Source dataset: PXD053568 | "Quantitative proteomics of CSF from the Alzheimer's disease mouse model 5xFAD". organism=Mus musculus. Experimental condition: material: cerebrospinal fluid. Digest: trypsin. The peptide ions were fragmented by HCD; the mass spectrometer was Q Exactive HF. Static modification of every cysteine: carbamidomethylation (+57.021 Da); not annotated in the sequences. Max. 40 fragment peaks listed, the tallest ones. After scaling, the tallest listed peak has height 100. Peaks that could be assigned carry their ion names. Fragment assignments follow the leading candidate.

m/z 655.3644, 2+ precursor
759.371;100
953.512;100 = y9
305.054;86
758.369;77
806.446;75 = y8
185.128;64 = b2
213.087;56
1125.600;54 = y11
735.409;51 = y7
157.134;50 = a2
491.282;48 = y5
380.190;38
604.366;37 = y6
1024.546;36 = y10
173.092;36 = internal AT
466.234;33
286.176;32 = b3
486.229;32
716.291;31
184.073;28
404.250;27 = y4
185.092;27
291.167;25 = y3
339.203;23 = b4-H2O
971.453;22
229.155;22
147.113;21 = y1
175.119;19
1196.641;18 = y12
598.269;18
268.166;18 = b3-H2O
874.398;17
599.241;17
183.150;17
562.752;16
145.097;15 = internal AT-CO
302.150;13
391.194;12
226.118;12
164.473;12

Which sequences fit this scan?
IATAFAMLSLGSK (near certain, 99%)

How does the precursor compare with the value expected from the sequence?
The error is +2.4 ppm relative to the theoretical m/z of 655.3629.

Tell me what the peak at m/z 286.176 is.
Identity of m/z 286.176: b3 - the first 3 residues (IAT), charge 1+.

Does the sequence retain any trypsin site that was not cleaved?
No, none.